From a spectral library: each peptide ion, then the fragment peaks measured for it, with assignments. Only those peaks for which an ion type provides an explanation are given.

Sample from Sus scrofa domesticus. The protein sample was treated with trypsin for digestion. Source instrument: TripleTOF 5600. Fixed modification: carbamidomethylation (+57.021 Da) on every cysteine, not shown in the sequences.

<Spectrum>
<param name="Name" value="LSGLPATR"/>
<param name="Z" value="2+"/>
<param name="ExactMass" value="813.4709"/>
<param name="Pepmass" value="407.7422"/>
<productMz>173.126 175.118 183.111 201.122 222.630 240.135 258.144 270.144 276.165 343.232 347.207 371.229 398.738 426.240 427.227 444.256 557.343 614.362 683.384 701.394</productMz>
<height>5 1 1 9 1 13 15 2 2 23 2 11 6 1 4 100 3 62 5 59</height>
<ann>"a2" "y1" "b2-H2O" "b2" "y4++" "b3-H2O" "b3" "int PAT" "y2" "a4" "y3" "b4" "precursor-H2O++" "y4-H2O" "y4-NH3" "y4" "y5" "y6" "y7-H2O" "y7"</ann>
</Spectrum>
Estimated confidence: 0.99

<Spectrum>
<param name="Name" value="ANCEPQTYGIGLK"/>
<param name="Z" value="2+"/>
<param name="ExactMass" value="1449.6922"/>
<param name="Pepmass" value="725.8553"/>
<productMz>129.103 133.043 169.058 171.115 186.087 228.136 262.088 290.084 317.218 318.127 346.119 404.126 430.303 458.138 475.163 487.325 488.779 547.253 624.300 633.319 650.393 660.336 700.259 716.857 717.346 751.443 801.325 879.499 958.539 976.545 1087.577 1105.596 1265.614</productMz>
<height>2 4 2 2 4 2 3 6 5 3 12 2 3 2 6 11 5 3 2 2 8 2 2 3 3 12 2 6 4 100 4 18 8</height>
<ann>"y1-H2O" "C(cam) immonium" "b2-NH3" "int GI" "b2" "int GIG" "int CE-CO" "int CE" "y3" "a3" "b3" "int NCE" "y4" "b4-NH3" "b4" "y5" "y9++" "int PQTYG" "y11-H2O++" "y11++" "y6" "int PQTYGI" "b6" "precursor-H2O++" "precursor-NH3++" "y7" "b7" "y8" "y9-H2O" "y9" "y10-H2O" "y10" "y11"</ann>
</Spectrum>
Estimated confidence: 0.99